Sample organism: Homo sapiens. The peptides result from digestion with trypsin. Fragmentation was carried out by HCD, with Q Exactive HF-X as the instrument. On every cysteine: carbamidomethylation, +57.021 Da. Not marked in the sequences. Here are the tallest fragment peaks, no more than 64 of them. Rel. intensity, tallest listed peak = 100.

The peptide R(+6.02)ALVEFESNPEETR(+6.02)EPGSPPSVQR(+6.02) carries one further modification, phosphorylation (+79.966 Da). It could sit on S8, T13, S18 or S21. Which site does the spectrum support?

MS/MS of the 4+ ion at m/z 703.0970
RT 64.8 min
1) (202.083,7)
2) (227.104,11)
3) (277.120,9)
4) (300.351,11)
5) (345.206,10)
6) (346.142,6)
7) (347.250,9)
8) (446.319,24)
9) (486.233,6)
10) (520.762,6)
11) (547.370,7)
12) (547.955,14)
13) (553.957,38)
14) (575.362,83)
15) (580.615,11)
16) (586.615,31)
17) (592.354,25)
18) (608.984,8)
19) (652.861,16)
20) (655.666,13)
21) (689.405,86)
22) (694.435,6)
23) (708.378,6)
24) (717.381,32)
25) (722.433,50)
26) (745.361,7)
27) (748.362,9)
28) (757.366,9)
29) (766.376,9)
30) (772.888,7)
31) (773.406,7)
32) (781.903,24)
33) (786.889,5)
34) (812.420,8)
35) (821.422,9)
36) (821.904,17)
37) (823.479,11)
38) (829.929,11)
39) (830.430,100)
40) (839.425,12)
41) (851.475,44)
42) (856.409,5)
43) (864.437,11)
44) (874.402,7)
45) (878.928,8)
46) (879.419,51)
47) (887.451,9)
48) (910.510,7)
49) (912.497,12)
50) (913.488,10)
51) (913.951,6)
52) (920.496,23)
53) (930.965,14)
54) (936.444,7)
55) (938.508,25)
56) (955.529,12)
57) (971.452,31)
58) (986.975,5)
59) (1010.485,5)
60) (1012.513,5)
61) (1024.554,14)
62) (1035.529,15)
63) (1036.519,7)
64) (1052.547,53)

On the basis of y6++ at 345.206, y5 at 592.354 and y6 at 689.405, the site that fits is S18, not S21. Compatible with y7 at 856.409 and y9 at 1010.485: S18. Not compatible: T13. Compatible with y15+++ at 586.615, y15++ at 879.419 and b9 at 1052.547: S18. Not compatible: S8. The modification resides on S18; written in full, R(+6.02)ALVEFESNPEETR(+6.02)EPGS(+79.97)PPSVQR(+6.02).

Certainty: 99%
Peaks accounted for: 202.083 int SN | 227.104 int PE | 277.120 int EF | 345.206 y6++ | 347.250 b3 | 446.319 b4 | 547.370 a5 | 575.362 b5 | 586.615 y15+++ | 592.354 y5 | 652.861 y12-H3PO4++ | 689.405 y6 | 694.435 a6 | 717.381 y13-H3PO4++ | 722.433 b6 | 748.362 int PEETR(+6.02)E | 757.366 y13-H2O++ | 766.376 y13++ | 781.903 y14-H3PO4++ | 823.479 a7 | 830.430 y15-H3PO4++ | 851.475 b7 | 856.409 y7 | 879.419 y15++ | 887.451 y16-H3PO4++ | 910.510 a8 | 912.497 y9-H3PO4 | 920.496 b8-H2O | 930.965 y17-H3PO4++ | 936.444 y16++ | 938.508 b8 | 971.452 y17-NH3++ | 1010.485 y9 | 1024.554 a9 | 1035.529 b9-NH3 | 1052.547 b9